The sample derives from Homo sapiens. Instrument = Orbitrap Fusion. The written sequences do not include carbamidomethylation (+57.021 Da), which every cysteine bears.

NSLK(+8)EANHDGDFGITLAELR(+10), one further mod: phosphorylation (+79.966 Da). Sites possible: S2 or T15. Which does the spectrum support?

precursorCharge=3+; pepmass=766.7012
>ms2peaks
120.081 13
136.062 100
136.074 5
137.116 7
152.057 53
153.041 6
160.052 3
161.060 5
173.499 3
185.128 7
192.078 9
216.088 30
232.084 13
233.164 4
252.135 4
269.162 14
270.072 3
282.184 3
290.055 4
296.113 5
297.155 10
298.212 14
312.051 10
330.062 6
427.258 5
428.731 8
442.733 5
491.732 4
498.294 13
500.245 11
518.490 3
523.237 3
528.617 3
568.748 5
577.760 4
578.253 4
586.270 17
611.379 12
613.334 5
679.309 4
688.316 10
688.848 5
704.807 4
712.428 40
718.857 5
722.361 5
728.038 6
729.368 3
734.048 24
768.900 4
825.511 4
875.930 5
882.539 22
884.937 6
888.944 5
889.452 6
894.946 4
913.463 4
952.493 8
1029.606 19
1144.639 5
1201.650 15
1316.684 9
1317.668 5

A fit to y6 at 712.428, y8 at 882.539 and y9 at 1029.606 is obtained with S2 and not with T15. The modification is located at S2, i.e. NS(ph)LK(+8)EANHDGDFGITLAELR(+10).

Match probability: 99%
What each peak is: 185.128 y1, 298.212 y2, 427.258 y3, 498.294 y4, 611.379 y5, 712.428 y6, 825.511 y7, 882.539 y8, 1029.606 y9, 1144.639 y10, 1201.650 y11, 1316.684 y12, 952.493 y17²⁺, 718.857 y13-NH3²⁺, 875.930 y16-NH3²⁺, 297.155 b3-H3PO4, 442.733 b8-H3PO4²⁺, 500.245 b9-H3PO4²⁺, 568.748 b10-H2O²⁺, 586.270 b11-H3PO4²⁺, 688.316 b13-H3PO4²⁺, 734.048 prec-H3PO4³⁺, 120.081 immonium F, 1317.668 y12 M+1